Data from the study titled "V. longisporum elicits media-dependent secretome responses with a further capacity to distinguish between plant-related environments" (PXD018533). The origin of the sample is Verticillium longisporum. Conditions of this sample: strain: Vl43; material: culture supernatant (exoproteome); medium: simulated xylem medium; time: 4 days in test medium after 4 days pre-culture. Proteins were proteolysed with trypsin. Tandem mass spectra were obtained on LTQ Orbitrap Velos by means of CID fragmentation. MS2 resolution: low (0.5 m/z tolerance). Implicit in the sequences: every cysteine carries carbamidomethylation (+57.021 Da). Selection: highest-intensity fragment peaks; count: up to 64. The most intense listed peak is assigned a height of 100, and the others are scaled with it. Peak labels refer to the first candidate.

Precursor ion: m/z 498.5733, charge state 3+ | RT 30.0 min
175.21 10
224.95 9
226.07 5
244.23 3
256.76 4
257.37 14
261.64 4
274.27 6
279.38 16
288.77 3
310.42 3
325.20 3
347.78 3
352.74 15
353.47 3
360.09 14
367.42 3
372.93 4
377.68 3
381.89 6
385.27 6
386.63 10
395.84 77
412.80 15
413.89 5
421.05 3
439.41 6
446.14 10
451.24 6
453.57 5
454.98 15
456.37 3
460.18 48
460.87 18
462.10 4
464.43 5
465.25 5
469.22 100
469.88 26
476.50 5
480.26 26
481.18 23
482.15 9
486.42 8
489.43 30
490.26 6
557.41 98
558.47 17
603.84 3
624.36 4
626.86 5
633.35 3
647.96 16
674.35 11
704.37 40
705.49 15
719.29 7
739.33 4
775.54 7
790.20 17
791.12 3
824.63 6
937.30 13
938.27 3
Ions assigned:
y4 460.18
y5 +P 557.41
y5^2 279.38
y6 +F 704.37
y6^2 352.74
y8^2 +DA 446.14
b6 719.29
b6^2 360.09
b7 +A 790.20
b7^2 395.84
b8 +F 937.30
b8^2 469.22
b12^2 674.35
b7-H2O^2 386.63
y5 13C 558.47
y6 13C 705.49
b7 13C 791.12
b8 13C 938.27
Possible sequences:
* SRAECDAFPEALK (confident)
Mods: only the fixed ones; Molecular formula: C63H100N18O22S; Cleavages seen: 6 of 12; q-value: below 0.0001; Observed mass: 1492.698 Da; Residues the ladder does not order: S1-C5, E10-L12